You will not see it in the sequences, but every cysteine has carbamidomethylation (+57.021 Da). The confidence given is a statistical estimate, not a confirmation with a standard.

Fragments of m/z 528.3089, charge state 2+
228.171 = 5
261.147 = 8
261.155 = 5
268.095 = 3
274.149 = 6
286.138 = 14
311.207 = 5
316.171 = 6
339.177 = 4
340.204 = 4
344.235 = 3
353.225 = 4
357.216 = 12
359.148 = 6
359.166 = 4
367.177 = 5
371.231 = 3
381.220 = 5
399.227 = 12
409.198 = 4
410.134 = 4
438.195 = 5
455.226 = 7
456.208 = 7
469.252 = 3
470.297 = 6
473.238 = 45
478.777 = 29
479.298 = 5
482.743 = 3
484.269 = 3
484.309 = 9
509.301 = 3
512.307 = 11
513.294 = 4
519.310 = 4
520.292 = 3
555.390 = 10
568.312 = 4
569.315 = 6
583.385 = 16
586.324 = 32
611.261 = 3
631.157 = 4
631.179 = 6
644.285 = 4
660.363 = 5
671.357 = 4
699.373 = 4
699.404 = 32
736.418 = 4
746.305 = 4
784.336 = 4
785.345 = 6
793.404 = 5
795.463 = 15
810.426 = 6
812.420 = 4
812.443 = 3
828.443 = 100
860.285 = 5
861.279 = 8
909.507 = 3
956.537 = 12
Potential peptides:
1. VKELLPDNK 99%
Formula: C47H82N12O15
Calculated mass: 1054.6023 Da
Bond coverage: 7 of 8
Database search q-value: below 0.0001
Protein match: Urocanate hydratase (hutU, Q579F0)
Position in protein: 379-387
Measured neutral mass: 1054.603 Da
Peak identities:
- y7, 828.443
- y4, 473.238
- y6, 699.404
- y5, 586.324
- y8++, 478.777
- b5, 583.385
- b7, 795.463
- b3, 357.216
- y8, 956.537
- a5, 555.390
- y4-H2O, 455.226
- y4-NH3, 456.208
- b4, 470.297
- y7-H2O, 810.426
- b2, 228.171
- y2, 261.155
- parent-H2O++, 519.310
- y5-H2O, 568.312
- b8, 909.507
- int(KEL), 371.231

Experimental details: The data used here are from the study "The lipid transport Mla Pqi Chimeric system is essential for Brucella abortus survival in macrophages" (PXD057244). The sample was taken from Brucella abortus. Recorded for this sample: material: cell lysate; extract: Strep-tag affinity pull-down of MpcA (MagStrep XT beads). The digestion used trypsin. Spectra were acquired on timsTOF Pro.